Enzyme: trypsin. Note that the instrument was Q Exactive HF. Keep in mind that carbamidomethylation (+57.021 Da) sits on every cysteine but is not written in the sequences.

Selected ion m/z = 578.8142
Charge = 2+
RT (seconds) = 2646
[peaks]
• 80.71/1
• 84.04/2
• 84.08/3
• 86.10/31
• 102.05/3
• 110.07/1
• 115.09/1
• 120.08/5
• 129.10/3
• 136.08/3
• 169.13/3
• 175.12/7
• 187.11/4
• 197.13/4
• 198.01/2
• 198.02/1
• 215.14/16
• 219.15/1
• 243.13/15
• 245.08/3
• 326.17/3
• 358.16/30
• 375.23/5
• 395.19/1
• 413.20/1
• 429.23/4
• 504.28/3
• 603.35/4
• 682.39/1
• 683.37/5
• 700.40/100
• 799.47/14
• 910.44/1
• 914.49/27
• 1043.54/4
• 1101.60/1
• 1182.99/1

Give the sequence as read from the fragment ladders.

The precursor at m/z 578.8142, charge 2+, has a neutral mass of 1155.614 Da.

In the y series, reading runs from the C-terminus and begins at water plus a proton (19.018):
y1 175.12: +156.10 = R
y3 375.23: +200.11 = a gap that fits L/I + S, or T + V (order open)
y4 504.28: +129.05 = E
y5 603.35: +99.07 = V
y6 700.40: +97.05 = P
y7 799.47: +99.07 = V
y8 914.49: +115.02 = D
y9 1043.54: +129.05 = E
Delta mass, final y ion to intact peptide (MH+): 113.08 = L/I

Series: b; read from: N-terminus; start: a proton (1.007):
b2 243.13: +242.12 = a gap that fits E + L/I, or K + N (order open)
b3 358.16: +115.03 = D

From these steps alone: LEDVPVE<200.11>R. Read L as L or I.

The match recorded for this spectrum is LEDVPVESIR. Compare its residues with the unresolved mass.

The gap of 200.11 is SI, calculated 200.116.
The peptide's calculated mass is 1155.614 Da.

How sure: 99%
Fragment ions: 84.04 = Imm-E-18; 86.10 = Imm-L/I; 102.05 = Imm-E; 169.13 = internal VP-28; 175.12 = y1; 197.13 = internal VP; 215.14 = a2; 243.13 = b2; 245.08 = internal ED; 326.17 = internal PVE; 358.16 = b3; 375.23 = y3; 413.20 = internal PVES; 429.23 = internal VESI; 504.28 = y4; 603.35 = y5; 682.39 = y6-18; 683.37 = y6-17; 700.40 = y6; 799.47 = y7; 914.49 = y8; 1043.54 = y9